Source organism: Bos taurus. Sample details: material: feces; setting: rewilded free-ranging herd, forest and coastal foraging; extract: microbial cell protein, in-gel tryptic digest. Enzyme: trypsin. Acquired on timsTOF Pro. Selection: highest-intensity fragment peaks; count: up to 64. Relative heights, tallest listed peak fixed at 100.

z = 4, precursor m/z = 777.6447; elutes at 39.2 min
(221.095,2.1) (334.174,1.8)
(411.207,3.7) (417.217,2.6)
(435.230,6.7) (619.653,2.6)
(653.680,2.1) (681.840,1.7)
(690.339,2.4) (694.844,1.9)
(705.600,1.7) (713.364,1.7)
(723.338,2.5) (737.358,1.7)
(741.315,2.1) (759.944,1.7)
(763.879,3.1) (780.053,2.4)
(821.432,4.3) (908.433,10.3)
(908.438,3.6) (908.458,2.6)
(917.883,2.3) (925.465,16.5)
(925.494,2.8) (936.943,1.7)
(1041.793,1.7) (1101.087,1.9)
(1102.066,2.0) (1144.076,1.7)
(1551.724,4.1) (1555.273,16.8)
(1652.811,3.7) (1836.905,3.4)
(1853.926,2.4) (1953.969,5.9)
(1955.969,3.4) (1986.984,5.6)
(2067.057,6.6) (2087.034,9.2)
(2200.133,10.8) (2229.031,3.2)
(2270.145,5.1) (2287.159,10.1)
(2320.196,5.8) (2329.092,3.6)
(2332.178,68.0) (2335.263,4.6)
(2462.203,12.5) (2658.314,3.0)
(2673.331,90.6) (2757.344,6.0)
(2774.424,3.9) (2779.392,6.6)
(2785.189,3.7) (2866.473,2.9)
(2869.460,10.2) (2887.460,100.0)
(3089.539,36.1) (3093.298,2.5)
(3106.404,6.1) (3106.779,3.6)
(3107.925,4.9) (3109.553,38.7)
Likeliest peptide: GYLTPNYEVKGHRDVQQTLSPGDELYK [90%]
Calculated monoisotopic mass: 3106.5360 Da
Error: +4.4 ppm
Backbone bonds with an ion: 7 of 26
Source protein: Peptidoglycan recognition protein 1 (PGLYRP1, Q8SPP7)
Organism: Bos taurus
Neutral mass: 3106.550 Da
Order not fixed by the main ion series: G1-Y2, P5-N6, Y7-T18, P21-K27
Assigned peaks:
y7++	411.207
y8	908.438
y21	2462.203
y21+++	821.432
y23	2673.331
y24	2774.424
y24+++	925.465
y25	2887.460
b2	221.095
b3	334.174
b4	435.230
b18	2087.034
b19	2200.133
b20	2287.159
b20++	1144.076
y24-NH3	2757.344
y25-H2O	2869.460
b4-H2O	417.217
b20-NH3	2270.145